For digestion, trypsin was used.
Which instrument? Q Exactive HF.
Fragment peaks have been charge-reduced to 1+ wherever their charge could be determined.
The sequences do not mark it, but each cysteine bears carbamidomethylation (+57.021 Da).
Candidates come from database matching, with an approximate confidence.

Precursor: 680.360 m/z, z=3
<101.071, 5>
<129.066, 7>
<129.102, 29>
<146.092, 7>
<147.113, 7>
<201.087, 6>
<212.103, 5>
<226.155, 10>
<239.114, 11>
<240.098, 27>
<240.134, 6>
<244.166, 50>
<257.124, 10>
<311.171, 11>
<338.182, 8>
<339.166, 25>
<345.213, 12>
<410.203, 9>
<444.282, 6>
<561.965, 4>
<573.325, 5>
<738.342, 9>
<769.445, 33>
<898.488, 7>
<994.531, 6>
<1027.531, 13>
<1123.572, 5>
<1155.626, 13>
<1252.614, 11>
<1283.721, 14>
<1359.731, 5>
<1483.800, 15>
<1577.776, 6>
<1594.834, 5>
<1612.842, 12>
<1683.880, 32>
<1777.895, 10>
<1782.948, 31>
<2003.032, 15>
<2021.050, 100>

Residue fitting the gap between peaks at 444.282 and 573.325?
Taking the difference yields 129.043, in agreement with glutamate (E), residue mass 129.043.

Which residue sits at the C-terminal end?
K = lysine.

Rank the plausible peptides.
- QQVAEAEKKEEPVEVTPK - confident

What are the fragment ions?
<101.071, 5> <a1>
<129.066, 7> <n/a>
<129.102, 29> <y1-H2O>
<146.092, 7> <n/a>
<147.113, 7> <y1>
<201.087, 6> <AE internal>
<212.103, 5> <n/a>
<226.155, 10> <y2-H2O>
<239.114, 11> <b2-H2O>
<240.098, 27> <b2-NH3>
<240.134, 6> <n/a>
<244.166, 50> <y2>
<257.124, 10> <b2>
<311.171, 11> <n/a>
<338.182, 8> <b3-H2O>
<339.166, 25> <b3-NH3>
<345.213, 12> <y3>
<410.203, 9> <b4-NH3>
<444.282, 6> <y4>
<561.965, 4> <y15(3+)>
<573.325, 5> <y5>
<738.342, 9> <b7-H2O>
<769.445, 33> <y7>
<898.488, 7> <y8>
<994.531, 6> <b9-H2O>
<1027.531, 13> <y9>
<1123.572, 5> <b10-H2O>
<1155.626, 13> <y10>
<1252.614, 11> <b11-H2O>
<1283.721, 14> <y11>
<1359.731, 5> <n/a>
<1483.800, 15> <y13>
<1577.776, 6> <b14-H2O>
<1594.834, 5> <y14-H2O>
<1612.842, 12> <y14>
<1683.880, 32> <y15>
<1777.895, 10> <b16-H2O>
<1782.948, 31> <y16>
<2003.032, 15> <n/a>
<2021.050, 100> <n/a>